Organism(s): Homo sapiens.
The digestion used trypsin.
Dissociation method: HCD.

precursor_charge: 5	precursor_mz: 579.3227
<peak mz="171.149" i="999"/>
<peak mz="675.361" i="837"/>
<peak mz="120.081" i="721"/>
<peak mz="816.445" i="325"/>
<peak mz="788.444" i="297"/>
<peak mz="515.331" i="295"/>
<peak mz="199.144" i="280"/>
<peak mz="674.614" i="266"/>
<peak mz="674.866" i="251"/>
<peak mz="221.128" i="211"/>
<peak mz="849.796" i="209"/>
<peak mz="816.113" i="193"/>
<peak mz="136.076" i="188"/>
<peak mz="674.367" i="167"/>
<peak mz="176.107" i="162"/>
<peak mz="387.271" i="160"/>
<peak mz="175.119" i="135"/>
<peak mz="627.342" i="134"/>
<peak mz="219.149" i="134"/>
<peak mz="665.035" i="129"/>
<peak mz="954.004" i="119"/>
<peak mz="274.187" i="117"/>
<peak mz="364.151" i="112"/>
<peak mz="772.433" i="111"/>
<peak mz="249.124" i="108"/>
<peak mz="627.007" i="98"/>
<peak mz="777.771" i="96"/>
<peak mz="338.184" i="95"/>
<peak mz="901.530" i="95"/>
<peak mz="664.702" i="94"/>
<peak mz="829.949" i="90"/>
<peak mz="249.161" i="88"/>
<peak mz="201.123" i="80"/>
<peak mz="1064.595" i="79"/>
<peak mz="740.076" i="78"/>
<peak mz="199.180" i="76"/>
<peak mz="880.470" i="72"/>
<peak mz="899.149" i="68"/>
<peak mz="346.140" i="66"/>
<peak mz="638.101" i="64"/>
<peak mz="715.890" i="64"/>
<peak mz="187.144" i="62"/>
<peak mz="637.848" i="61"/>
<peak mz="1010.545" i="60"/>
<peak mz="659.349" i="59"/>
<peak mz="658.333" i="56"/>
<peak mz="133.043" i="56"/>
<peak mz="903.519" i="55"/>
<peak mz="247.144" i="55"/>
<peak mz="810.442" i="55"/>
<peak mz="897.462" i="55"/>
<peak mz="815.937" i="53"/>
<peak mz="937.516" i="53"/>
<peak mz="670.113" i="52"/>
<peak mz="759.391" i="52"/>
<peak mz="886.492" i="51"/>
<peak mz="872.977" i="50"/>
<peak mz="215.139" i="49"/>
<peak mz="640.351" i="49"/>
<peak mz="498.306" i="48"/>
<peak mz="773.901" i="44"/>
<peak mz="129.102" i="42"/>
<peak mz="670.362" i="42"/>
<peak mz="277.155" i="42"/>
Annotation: imm F 120.081; imm C(cam) 133.043; imm Y 136.076; a2 171.149; y1 175.119; b2 199.144; internal-VF-CO 219.149; internal-FT-CO 221.128; internal-VF 247.144; internal-FT 249.124; internal-IY-CO 249.161; y2 274.187; internal-IY 277.155; y5++ 338.184; internal-FTD-H2O 346.140; internal-FTD 364.151; y3 387.271; y4-NH3 498.306; y4 515.331; y15+++ 640.351; y5-NH3 658.333; b19+++ 740.076; y19+++ 777.771; y6 788.444; y20+++ 816.113; y20+++ 13C 816.445; y21+++ 849.796; y7 901.530; y8 1064.595
Possible peptides:
1) VVFTDLGNKDLNRDKIYLIC(+57.02)QIVR	99%
Modifications: carbamidomethylation on C20; Theoretical neutral mass: 2891.5691 Da; Bonds covered: 13 of 23; Source protein: Dedicator of cytokinesis protein 2 (DOCK2, Q92608); Protein's organism: Homo sapiens; Precursor neutral mass: 2891.577 Da; Order taken from the database: L6-K9, D10-I16